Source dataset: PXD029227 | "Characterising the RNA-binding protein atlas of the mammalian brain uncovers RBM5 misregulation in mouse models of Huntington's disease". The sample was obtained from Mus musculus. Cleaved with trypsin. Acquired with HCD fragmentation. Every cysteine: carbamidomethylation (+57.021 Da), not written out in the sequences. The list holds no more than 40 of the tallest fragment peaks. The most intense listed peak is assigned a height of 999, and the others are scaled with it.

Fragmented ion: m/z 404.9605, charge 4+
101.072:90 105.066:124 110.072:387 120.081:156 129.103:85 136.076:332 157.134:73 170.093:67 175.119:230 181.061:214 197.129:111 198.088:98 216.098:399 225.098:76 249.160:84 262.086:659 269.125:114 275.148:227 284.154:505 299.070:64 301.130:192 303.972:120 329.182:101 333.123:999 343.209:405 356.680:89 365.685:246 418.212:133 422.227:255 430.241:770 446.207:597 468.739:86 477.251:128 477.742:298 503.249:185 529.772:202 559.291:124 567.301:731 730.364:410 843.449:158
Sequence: NM[Oxidation]ALLSQLYHSPAR (99%)
Modifications: oxidation on M2
Error: -0.7 ppm
Taxon: Mus musculus
Neutral mass: 1615.813 Da
Assignments:
101.072 90 Q immonium
105.066 124 ?
110.072 387 H immonium
120.081 156 ?
129.103 85 ?
136.076 332 Y immonium
157.134 73 ?
170.093 67 ?
175.119 230 y1
181.061 214 ?
197.129 111 ?
198.088 98 b2-CH4SO
216.098 399 internal SQ
225.098 76 internal HS
249.160 84 ?
262.086 659 b2
269.125 114 b3-CH4SO
275.148 227 y5-H2O^2
284.154 505 y5^2
299.070 64 ?
301.130 192 internal YH
303.972 120 ?
329.182 101 internal LSQ
333.123 999 b3
343.209 405 y3
356.680 89 y6-H2O^2
365.685 246 y6^2
418.212 133 a4
422.227 255 y7^2
430.241 770 y4
446.207 597 b4
468.739 86 ?
477.251 128 y8-H2O^2
477.742 298 y8-NH3^2
503.249 185 ?
529.772 202 y9^2
559.291 124 b5
567.301 731 y5
730.364 410 y6
843.449 158 y7